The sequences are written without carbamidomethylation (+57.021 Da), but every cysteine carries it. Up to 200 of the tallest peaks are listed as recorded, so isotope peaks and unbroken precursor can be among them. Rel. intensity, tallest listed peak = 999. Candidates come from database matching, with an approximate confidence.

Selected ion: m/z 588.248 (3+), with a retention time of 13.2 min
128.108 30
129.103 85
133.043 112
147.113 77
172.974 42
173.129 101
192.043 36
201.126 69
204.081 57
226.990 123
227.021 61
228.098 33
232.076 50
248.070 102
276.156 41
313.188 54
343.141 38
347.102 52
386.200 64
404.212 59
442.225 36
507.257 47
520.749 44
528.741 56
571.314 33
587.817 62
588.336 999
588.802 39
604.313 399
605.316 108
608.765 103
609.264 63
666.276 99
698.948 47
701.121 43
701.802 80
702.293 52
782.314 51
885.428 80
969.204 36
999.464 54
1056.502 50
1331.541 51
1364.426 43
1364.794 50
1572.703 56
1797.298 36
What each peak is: 147.113 (y1), 507.257 (y4), 604.313 (y5), 885.428 (y8), 999.464 (y9), 1056.502 (y10), 528.741 (y10^2), 608.765 (y11^2), 1331.541 (y12), 666.276 (y12^2), 701.802 (y13^2), 201.126 (b2), 129.103 (y1-H2O), 343.141 (b3-H2O), 173.129 (a2), 204.081 (CA-CO internal), 232.076 (CA internal), 248.070 (SC internal), 347.102 (CAD internal), 133.043 (imm. C(cam)), 605.316 (y5+i), 609.264 (y11^2+i)
Possible sequences:
#1 ISCADCGNSGHPSCLK, high, 99%
Mods: only the fixed ones
Chemical formula: C68H111N23O26S3
Calculated monoisotopic mass: 1761.7233 Da
Bond coverage: 10 of 15
From protein: Histone acetyltransferase KAT6A (KAT6A, Q92794)

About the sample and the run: The sample originates from Homo sapiens. Proteins were cut into peptides with trypsin. Acquisition: HCD on Orbitrap Exploris 480.